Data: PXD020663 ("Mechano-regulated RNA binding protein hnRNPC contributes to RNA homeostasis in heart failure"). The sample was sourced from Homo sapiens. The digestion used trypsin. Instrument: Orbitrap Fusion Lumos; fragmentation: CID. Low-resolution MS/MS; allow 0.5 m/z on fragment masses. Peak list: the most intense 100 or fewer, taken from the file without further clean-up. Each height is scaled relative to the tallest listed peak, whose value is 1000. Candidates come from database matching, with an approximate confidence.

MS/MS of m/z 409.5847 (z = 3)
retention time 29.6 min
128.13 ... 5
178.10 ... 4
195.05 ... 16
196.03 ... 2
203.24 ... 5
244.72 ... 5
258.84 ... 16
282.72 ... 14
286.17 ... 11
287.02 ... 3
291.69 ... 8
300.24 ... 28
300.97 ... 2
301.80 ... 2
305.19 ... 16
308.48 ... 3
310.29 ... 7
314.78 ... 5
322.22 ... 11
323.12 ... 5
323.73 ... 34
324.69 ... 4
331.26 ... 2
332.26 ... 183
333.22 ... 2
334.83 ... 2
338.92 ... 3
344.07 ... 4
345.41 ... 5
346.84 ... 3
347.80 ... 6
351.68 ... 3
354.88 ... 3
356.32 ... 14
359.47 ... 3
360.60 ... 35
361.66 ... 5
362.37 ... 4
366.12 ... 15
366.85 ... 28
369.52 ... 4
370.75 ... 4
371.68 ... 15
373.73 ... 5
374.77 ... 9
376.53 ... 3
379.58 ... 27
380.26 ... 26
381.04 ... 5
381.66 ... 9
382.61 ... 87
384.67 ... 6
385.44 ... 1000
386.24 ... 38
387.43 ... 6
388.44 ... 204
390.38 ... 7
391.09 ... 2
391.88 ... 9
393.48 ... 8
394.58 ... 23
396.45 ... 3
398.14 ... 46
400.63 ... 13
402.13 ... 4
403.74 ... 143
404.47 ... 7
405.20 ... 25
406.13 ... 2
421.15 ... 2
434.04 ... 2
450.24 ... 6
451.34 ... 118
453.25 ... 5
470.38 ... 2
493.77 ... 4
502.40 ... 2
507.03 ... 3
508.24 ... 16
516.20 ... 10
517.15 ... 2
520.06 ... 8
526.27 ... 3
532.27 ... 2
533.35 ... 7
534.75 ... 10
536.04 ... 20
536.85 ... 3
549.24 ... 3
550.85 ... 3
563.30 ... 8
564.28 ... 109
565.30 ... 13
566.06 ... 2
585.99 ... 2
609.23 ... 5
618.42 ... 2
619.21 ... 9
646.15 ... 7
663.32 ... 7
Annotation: {"451.34": "y1 +K(+304.21)", "332.26": "b6^2 or y3^2", "388.44": "b7^2 or y4^2", "564.28": "b5 or y2", "403.74": "prec-18^3"}
Peptide call: (+42.01)-PSSHIVLK(+304.21) (prob. 75%)
Precursor neutral mass: 1225.732 Da